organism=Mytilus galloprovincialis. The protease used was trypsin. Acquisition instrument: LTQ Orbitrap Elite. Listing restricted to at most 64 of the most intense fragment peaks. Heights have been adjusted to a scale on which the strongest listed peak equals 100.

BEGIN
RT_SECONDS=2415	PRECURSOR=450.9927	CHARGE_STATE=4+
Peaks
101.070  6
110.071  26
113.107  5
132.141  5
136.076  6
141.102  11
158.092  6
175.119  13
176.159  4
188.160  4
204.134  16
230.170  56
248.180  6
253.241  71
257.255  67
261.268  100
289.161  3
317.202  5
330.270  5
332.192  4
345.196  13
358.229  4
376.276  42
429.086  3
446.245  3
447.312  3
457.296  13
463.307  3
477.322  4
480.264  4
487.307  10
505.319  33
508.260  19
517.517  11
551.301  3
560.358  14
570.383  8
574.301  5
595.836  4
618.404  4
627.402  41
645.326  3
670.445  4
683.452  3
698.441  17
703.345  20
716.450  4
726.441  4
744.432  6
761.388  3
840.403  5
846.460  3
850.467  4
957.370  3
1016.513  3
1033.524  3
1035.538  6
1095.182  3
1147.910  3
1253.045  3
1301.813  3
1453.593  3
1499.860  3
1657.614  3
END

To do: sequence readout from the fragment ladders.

The precursor ion (m/z 450.9927, charge 4+) has a neutral mass of 1799.942 Da.

Take water plus a proton (19.018) as the start and read the y series from the C-terminus:
y1 376.276: +357.258 = K(+229.16)
y2 505.319: +129.043 = E
y3 618.404: +113.085 = L/I
Remainder from the last y ion to MH+: 1182.54 = a stretch that the mass alone does not identify

b ladder (N-terminus first), start = proton (1.007):
b1 317.202: +316.195 = S with the terminal +229.16
b2 446.245: +129.043 = E
b3 574.301: +128.056 = Q
b4 703.345: +129.044 = E
b5 840.403: +137.058 = H

Given the precursor mass, the b ion at 840.403 and the y ion at 618.404 break bonds that are 343.15 apart: a stretch that the mass alone does not identify

Together the steps give [TMT6plex]-SEQEH[gap 343.15]LEK[TMT6plex], with each open stretch written as its mass. Read L as L or I.

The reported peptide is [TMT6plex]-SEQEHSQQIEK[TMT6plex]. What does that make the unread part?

Gap 343.15 -> SQQ (343.149)
The whole peptide comes to 1799.942 Da, against 1799.942 measured.

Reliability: 99%
Ion assignments: [(101.070, "immonium Q"), (110.071, "immonium H"), (230.170, "intact tag"), (317.202, "b(1)"), (376.276, "y(1)"), (446.245, "b(2)"), (487.307, "y(2)-H2O"), (505.319, "y(2)"), (574.301, "b(3)"), (618.404, "y(3)"), (703.345, "b(4)"), (840.403, "b(5)")]